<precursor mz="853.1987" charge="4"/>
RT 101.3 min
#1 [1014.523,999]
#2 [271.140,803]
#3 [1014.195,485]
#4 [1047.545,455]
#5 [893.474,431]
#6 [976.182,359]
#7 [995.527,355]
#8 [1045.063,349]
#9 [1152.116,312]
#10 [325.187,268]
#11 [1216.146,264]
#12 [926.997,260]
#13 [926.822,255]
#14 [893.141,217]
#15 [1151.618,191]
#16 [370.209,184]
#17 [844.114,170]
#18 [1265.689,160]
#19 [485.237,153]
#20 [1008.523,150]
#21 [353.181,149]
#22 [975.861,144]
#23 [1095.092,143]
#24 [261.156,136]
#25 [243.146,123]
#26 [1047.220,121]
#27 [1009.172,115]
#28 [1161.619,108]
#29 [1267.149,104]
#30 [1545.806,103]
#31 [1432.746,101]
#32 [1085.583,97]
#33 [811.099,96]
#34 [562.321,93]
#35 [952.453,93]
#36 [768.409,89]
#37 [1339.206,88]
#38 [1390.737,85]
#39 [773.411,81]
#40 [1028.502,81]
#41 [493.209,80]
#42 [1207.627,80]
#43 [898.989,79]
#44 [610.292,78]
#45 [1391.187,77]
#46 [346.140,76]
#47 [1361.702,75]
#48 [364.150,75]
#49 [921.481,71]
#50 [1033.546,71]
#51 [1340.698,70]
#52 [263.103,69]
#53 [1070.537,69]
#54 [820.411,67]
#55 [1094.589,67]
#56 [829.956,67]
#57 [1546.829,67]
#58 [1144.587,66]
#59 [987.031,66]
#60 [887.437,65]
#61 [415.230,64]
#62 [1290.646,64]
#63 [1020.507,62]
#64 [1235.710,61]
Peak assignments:
- 261.156: y_3 +GGK
- 562.321: y_6 +STL
- 1033.546: y_10
- 1161.619: y_11 +Q
- 1290.646: y_12 +E
- 1361.702: y_13 +A
- 1432.746: y_14 +A
- 1545.806: y_15 +L
- 773.411: y_15²⁺
- 829.956: y_16²⁺ +I
- 926.997: y_18²⁺ +GH
- 995.527: y_19²⁺ +H
- 1045.063: y_20²⁺ +V
- 1094.589: y_21²⁺ +V
- 1151.618: y_22²⁺ +N
- 1216.146: y_23²⁺ +E
- 811.099: y_23³⁺
- 1265.689: y_24²⁺ +V
- 844.114: y_24³⁺
- 1339.206: y_25²⁺ +F
- 893.141: y_25³⁺
- 926.822: y_26³⁺ +T
- 975.861: y_27³⁺ +F
- 1014.195: y_28³⁺ +D
- 1047.220: y_29³⁺ +V
- 271.140: b_2 +[Carbamyl]-NL
- 370.209: b_3 +V
- 485.237: b_4 +D
- 1144.587: y_11-NH3
- 987.031: y_19-NH3²⁺
- 1085.583: y_21-H2O²⁺
- 1207.627: y_23-NH3²⁺
- 353.181: b_3-NH3
- 243.146: a_2
- 263.103: internal DF
- 346.140: internal DFT-H2O
- 364.150: internal DFT
- 893.474: y_25³⁺ iso1
- 1014.523: y_28³⁺ iso1
- 1095.092: y_21²⁺ iso1
- 1152.116: y_22²⁺ iso1
Best match: [Carbamyl]-NLVDFTFVENVVHGHILAAEQLSRDSTLGGK [very likely]
Chemical formula: C150H237N43O48
Cleavages seen: 21 of 30
Protein match: Sterol-4-alpha-carboxylate 3-dehydrogenase, decarboxylating (NSDHL, Q15738)
Location: 233-263
Species: Homo sapiens
Precursor neutral mass: 3408.766 Da

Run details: Sample species: Homo sapiens. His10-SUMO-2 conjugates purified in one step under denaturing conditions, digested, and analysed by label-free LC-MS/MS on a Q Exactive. Experimental condition: strain: U2OS; treatment: hydroxyurea; time: 2 h; extract: His10-SUMO-2 conjugate purification (denaturing). Protein digestion was performed with trypsin. Fragmentation | HCD.